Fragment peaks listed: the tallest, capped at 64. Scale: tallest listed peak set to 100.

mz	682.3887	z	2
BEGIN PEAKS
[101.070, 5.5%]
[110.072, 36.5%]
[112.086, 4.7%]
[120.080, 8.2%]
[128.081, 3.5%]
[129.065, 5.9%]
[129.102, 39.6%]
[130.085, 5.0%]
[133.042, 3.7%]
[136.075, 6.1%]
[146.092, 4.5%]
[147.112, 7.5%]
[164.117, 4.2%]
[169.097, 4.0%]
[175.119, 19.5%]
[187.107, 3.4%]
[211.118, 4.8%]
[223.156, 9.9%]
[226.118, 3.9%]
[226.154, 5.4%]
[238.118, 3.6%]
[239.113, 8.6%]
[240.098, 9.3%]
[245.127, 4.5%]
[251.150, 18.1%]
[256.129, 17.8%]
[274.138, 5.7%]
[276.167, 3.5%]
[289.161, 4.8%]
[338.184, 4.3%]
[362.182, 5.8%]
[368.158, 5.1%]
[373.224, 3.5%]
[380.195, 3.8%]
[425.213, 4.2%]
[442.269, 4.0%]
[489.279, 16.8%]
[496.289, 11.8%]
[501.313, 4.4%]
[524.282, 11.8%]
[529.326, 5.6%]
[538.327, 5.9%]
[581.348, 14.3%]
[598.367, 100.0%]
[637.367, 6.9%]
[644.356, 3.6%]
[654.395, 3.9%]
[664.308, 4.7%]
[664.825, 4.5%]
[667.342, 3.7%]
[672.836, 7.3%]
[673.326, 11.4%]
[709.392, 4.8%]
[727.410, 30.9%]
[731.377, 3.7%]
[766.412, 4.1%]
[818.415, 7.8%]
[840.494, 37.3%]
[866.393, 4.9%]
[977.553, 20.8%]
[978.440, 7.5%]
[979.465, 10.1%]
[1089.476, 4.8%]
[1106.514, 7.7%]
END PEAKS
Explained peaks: 175.119 -> y1 +R, 276.167 -> y2 +T, 501.313 -> y4 +PK, 598.367 -> y5 +P, 727.410 -> y6 +E, 840.494 -> y7 +L, 977.553 -> y8 +H, 489.279 -> y8²⁺, 187.107 -> b2 +VS, 274.138 -> b3 +S, 524.282 -> b5 +LH, 637.367 -> b6 +L, 766.412 -> b7 +E, 709.392 -> y6-H2O, 169.097 -> b2-H2O, 256.129 -> b3-H2O, 496.289 -> a5, 223.156 -> LH-CO internal, 226.154 -> PK internal, 251.150 -> LH internal, 338.184 -> SLH internal, 362.182 -> HLE-H2O internal, 380.195 -> HLE internal, 425.213 -> SSLH internal, 110.072 -> Imm-H, 112.086 -> Imm-R-NH3
Suggested sequence: VSSLHLEPPKTR
How sure: 0.99
Modifications: none
Monoisotopic mass: 1362.7619 Da
Intensity explained: 61%
Bond coverage: 9 of 11
Order not shown by the fragments: V1-S2, P9-K10

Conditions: Recorded for this sample: run type: standard. Fragmentation technique: HCD. The peptides are synthetic standards.